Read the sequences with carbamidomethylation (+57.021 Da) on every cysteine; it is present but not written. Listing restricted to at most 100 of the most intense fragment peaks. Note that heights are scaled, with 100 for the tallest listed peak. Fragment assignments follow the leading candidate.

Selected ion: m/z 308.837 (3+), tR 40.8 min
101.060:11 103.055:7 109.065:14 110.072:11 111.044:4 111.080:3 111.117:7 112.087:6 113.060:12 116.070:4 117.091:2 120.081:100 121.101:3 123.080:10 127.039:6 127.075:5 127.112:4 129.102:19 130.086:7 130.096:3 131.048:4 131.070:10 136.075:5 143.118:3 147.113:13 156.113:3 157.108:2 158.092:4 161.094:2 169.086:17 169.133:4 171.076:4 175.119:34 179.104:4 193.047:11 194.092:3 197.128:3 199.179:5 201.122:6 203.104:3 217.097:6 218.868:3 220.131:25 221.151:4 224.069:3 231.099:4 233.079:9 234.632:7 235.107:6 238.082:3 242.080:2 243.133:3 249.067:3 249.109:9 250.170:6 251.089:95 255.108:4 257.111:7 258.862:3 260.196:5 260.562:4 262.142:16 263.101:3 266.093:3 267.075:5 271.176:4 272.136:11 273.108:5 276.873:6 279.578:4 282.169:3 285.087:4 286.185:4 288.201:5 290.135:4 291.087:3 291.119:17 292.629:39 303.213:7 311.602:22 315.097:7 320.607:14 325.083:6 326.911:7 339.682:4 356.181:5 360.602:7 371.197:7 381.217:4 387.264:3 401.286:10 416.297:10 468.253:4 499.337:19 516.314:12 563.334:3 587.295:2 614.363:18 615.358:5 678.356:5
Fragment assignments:
m/z 175.119: y1 +R
m/z 303.213: y2 +K
m/z 416.297: y3 +L
m/z 563.334: y4 +M(ox)
m/z 282.169: y4++
m/z 678.356: y5 +D
m/z 339.682: y5++
m/z 157.108: y1-H2O
m/z 158.092: y1-NH3
m/z 286.185: y2-NH3
m/z 499.337: y4-CH4SO
m/z 250.170: y4-CH4SO++
m/z 614.363: y5-CH4SO
m/z 112.087: imm(R-NH3)
m/z 120.081: imm(F)
Top candidate: VFDM(ox)LKR [0.99]
Mods: oxidation on M4
Molecular formula: C41H69N11O11S
Monoisotopic mass: 923.4899 Da
Bond coverage: 5 of 6
Order not fixed by the main ion series: V1-F2

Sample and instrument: Sample organism: Arabidopsis thaliana. The sample: genotype: FER-GFP transgenic; treatment: FER-GFP pull-down. Enzyme used for proteolysis: trypsin. Tandem mass spectra were obtained on Q Exactive Plus by means of HCD fragmentation.